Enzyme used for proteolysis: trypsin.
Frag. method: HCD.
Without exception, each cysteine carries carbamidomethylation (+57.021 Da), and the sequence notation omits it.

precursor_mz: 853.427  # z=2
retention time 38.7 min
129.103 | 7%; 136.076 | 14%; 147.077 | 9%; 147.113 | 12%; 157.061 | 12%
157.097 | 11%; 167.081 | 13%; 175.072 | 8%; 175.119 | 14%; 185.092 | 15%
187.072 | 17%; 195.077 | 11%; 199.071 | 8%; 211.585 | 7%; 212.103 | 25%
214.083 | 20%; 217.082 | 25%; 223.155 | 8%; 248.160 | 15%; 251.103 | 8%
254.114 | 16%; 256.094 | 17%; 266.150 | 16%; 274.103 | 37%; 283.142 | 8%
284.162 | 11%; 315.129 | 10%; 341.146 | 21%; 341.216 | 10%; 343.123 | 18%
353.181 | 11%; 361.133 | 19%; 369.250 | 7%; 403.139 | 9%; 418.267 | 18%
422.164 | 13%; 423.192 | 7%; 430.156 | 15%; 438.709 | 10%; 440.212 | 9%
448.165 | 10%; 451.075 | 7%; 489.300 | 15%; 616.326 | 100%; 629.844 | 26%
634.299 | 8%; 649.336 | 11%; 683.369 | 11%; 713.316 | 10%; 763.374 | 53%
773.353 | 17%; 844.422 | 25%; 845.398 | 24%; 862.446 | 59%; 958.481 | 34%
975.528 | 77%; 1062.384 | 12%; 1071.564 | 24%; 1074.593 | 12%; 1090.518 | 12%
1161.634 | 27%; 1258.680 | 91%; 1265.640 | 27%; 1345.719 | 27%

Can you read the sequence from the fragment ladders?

With m/z 853.427 and charge 2+, the precursor has a neutral mass of 1704.839 Da.

The y series is read from the C-terminus and starts from water plus a proton (19.018):
y1 147.113: +128.095 = K
y2 248.160: +101.047 = T
y4 418.267: +170.107 = a gap that may be A + V, or G + L/I (this step gives no order)
y5 489.300: +71.033 = A
y6 649.336: +160.036 = C(+57.02)
y7 763.374: +114.038 = N
y8 862.446: +99.072 = V
y9 975.528: +113.082 = L/I
y10 1074.593: +99.065 = V
y11 1161.634: +87.041 = S
y12 1258.680: +97.046 = P
y13 1345.719: +87.039 = S
Final y -> MH+: 360.13 = a stretch of undetermined residues

Take a proton (1.007) as the start and read the b series from the N-terminus:
b2 175.072: +174.065 = possibly S + S
b? 361.133: +186.061 = a gap that may be W, or A + D, or E + G (this step gives no order)
b? 448.165: +87.032 = S

These steps get as far as <gap 174.065><gap 186.061>SPSVLVNCA<gap 170.107>TK, leaving the gaps open. Any L could be I.

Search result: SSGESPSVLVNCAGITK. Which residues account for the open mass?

SS weighs 174.064, for the gap of 174.065.
GE weighs 186.064, for the gap of 186.061.
GI weighs 170.106, for the gap of 170.107.
Peptide mass: 1704.835 Da (calculated).

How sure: 99%
Ions assigned: 129.103 [y1-H2O]; 147.077 [a2]; 147.113 [y1]; 157.061 [b2-H2O]; 157.097 [int SP-CO]; 167.081 [int SP-H2O]; 175.072 [b2]; 185.092 [int SP]; 187.072 [int GE]; 199.071 [int ES-H2O]; 214.083 [b3-H2O]; 217.082 [int ES]; 248.160 [y2]; 256.094 [int SGE-H2O]; 266.150 [int PSV-H2O]; 274.103 [int SGE]; 284.162 [int PSV]; 343.123 [b4-H2O]; 361.133 [b4]; 403.139 [int NCAG]; 418.267 [y4]; 430.156 [b5-H2O]; 448.165 [b5]; 489.300 [y5]; 629.844 [y12++]; 649.336 [y6]; 713.316 [b8-H2O]; 763.374 [y7]; 844.422 [precursor-H2O++]; 862.446 [y8]; 975.528 [y9]; 1074.593 [y10]; 1161.634 [y11]; 1258.680 [y12]; 1345.719 [y13]